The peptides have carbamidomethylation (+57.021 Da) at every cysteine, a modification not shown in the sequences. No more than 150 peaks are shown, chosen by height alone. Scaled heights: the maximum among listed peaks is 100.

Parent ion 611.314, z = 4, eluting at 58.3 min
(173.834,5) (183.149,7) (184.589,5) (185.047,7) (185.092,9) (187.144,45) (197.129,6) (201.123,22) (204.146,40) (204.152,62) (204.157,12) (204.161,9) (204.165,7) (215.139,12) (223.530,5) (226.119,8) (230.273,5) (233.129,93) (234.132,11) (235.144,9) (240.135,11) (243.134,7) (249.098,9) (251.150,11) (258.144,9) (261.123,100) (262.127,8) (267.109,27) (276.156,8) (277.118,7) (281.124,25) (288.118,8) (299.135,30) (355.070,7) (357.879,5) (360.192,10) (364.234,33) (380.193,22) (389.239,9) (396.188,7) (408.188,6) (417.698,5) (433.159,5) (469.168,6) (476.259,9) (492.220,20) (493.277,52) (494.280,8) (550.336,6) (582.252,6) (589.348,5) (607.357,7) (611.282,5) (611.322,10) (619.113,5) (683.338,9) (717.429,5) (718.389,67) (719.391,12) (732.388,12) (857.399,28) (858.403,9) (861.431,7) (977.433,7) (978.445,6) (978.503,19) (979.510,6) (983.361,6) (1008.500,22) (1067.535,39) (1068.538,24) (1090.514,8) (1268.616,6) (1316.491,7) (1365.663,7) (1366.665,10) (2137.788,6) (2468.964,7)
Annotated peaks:
276.156,y2
389.239,y3
857.399,y7
1067.535,y9
1268.616,y11
1365.663,y12
683.338,y12(2+)
364.234,b3
493.277,b4
718.389,b6
978.503,b8
258.144,y2-H2O
281.124,PSN-H2O internal
299.135,PSN internal
360.192,PYV internal
380.193,LHE internal
396.188,PSNP internal
469.168,HESD internal
492.220,HEPQ internal
494.280,b4 iso1
719.391,b6 iso1
858.403,y7 iso1
979.510,b8 iso1
1068.538,y9 iso1
1366.665,y12 iso1
Peptide: ILHEPQPYVPSNPIHESDIEK
Chance of being right: 0.99
Close rivals: n/a
PTMs: none; Formula: C110H168N28O35; Monoisotopic mass: 2441.2227 Da; Explained intensity: 39%; Backbone bonds with an ion: 10 of 20; Precursor neutral mass: 2441.227 Da; Order not shown by the fragments: I1-H3, P5-Q6, P7-Y8, S11-N12, P13-I14, H15-D18, E20-K21

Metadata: The peptides come from proteins digested with trypsin. The peptides were measured on Q Exactive.